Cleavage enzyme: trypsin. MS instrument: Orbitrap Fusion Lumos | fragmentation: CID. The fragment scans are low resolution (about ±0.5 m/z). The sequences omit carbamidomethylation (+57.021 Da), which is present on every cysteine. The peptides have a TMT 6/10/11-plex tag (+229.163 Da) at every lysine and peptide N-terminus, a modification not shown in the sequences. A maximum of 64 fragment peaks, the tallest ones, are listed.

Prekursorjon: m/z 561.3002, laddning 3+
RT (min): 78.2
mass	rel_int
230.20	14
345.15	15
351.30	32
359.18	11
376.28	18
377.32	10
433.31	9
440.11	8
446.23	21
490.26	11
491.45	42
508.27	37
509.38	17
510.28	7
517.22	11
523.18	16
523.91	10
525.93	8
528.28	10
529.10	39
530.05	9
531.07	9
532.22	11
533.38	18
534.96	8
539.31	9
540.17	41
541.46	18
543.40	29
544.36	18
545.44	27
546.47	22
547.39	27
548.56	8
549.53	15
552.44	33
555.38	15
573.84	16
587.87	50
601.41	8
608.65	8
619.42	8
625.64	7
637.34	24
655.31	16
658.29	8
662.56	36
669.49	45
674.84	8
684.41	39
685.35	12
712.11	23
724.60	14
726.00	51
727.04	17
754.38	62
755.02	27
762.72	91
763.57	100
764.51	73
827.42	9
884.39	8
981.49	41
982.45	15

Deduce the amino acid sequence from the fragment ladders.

The neutral mass of the precursor (m/z 561.3002, 3+) is 1680.879 Da.

y series, reading in from the C-terminus, initial value water plus a proton (19.018):
y(n) 345.15: +326.13 = tentatively Y + Y
y(n) 508.27: +163.12 = Y
y(n) 637.34: +129.07 = E
y(n) 827.42: +190.08 = unidentified residues
y(n) 884.39: +56.97 = G
y(n) 981.49: +97.10 = P
Final y -> MH+: 700.40 = a mass that would fit K(+229.16) + N, after taking off the terminal +229.16

b-ion series, N-terminus onward, starting at 1.007 (a proton):
b1 359.18: +358.17 = E with the terminal +229.16
b2 446.23: +87.05 = S
b3 545.44: +99.21 = V

Given the precursor mass, the b ion at 545.44 and the y ion at 981.49 break bonds that are 155.96 apart: R

Sequence with mass gaps: ESVRPG<190.08>EY<326.13>.

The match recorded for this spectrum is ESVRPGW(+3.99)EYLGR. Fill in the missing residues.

190.08 = W(+3.99) (calculated 190.074)
326.13 = LGR (calculated 326.207)
Total: 1680.879 Da calculated, 1680.879 Da from the precursor.

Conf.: probable
Marked peaks: 754.38 b11++, 726.00 b10++, 587.87 b8++, 669.49 b9++, 491.45 y8++, 981.49 y8, 684.41 b4-NH3, 508.27 y4, 662.56 y11++, 351.30 b4++, 545.44 b3, 637.34 y5, 446.23 b2, 555.38 precursor-H2O+++, 345.15 y3, 982.45 y8 13C, 685.35 b4-NH3 13C, 359.18 b1, 490.26 y4-H2O, 827.42 y6, 884.39 y7